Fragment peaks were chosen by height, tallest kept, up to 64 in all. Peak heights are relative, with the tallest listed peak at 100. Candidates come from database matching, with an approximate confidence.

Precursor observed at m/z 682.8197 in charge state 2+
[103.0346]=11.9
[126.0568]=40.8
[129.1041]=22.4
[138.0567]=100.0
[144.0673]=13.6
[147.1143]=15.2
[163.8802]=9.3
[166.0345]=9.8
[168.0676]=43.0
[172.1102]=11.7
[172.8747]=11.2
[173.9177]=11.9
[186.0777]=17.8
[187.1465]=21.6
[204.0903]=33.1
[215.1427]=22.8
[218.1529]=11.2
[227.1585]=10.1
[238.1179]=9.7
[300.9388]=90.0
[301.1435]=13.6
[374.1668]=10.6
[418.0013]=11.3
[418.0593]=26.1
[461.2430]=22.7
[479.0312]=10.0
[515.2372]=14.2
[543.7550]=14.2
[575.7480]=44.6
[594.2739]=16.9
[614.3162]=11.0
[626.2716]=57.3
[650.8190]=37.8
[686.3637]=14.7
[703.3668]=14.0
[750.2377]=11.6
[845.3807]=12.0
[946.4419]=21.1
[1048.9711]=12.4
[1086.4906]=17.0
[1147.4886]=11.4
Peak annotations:
626.2716	y11(2+)
575.7480	y10(2+)
650.8190	precursor-64(2+)
215.1427	b2
129.1041	y1-18
187.1465	a2
946.4419	y8
1086.4906	y10-64
594.2739	y11-64(2+)
147.1143	y1
543.7550	y10-64(2+)
845.3807	y7
1147.4886	b10
218.1529	y2
614.3162	y5
Proposed sequence: ITGM[Oxidation]TC[Carbamidomethyl]AHC[Carbamidomethyl]VAK - high, 99%
Elemental formula: C54H93N17O18S3
Matched intensity: 37%
Bond coverage: 7 of 11
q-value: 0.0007
Source protein: Copper chaperone CopZ (copZ, A0AAW9JUF5)
Protein's organism: Carnobacterium maltaromaticum
Precursor neutral mass: 1363.625 Da
Stretches of unproven order: G3-M4, C6-A7, H8-V10

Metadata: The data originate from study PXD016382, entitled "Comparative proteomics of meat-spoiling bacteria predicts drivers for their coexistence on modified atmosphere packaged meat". Experimental condition: material: bacterial cells; medium: meat simulation medium; time: exponential growth phase. Cleaved with trypsin. Data were collected with HCD fragmentation on Q Exactive HF-X.